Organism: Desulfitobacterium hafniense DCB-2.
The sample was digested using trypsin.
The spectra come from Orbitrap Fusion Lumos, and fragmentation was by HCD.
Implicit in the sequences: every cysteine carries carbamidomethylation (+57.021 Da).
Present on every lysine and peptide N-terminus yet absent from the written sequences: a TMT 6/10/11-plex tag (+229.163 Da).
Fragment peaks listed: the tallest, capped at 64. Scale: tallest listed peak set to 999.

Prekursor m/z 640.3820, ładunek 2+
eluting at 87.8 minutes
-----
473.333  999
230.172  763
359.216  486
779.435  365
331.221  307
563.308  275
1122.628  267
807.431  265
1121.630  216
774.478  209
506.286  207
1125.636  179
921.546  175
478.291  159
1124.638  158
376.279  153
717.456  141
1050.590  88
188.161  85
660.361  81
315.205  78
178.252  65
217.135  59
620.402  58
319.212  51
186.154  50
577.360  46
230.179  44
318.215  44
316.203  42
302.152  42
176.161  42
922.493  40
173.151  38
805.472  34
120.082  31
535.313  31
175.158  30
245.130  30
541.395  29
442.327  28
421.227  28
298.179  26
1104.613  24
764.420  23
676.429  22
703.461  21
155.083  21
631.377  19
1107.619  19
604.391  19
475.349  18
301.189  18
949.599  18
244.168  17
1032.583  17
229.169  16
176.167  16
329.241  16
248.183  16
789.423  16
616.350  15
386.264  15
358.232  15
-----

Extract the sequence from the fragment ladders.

With m/z 640.3820 and charge 2+, the precursor has a neutral mass of 1278.749 Da.

y series, C-terminal end first, starting from the mass of water plus a proton (19.018):
y1 376.279: +357.261 = K(+229.16)
y2 473.333: +97.054 = P
y3 620.402: +147.069 = F
y4 717.456: +97.054 = P
y5 774.478: +57.022 = G
y6 921.546: +147.068 = F
The gap from the last y ion to the whole peptide (MH+) is 358.21, which corresponds to E with the terminal +229.16

Start at 1.007 (a proton) and follow the b series from the N-terminus:
b1 359.216: +358.209 = E with the terminal +229.16
b2 506.286: +147.070 = F
b3 563.308: +57.022 = G
b4 660.361: +97.053 = P
b5 807.431: +147.070 = F
From the final b ion to the whole peptide (MH+ minus water): 454.32 = a gap that may be K(+229.16) + P (this step gives no order)

Record: peptide EFGPFPK, matched; mass 1278.738 Da, calculated.

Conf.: confident, 99%
Fragment matches:
120.08,Imm-F
155.08,internal GP
217.14,internal PF-CO
230.17,intact tag
245.13,internal PF
302.15,internal FGP
331.22,a1
359.22,b1
376.28,y1
473.33,y2
478.29,a2
506.29,b2
535.31,a3
563.31,b3
620.40,y3
631.38,prec-H2O^2
660.36,b4
717.46,y4
774.48,y5
779.44,a5
789.42,b5-H2O
807.43,b5
921.55,y6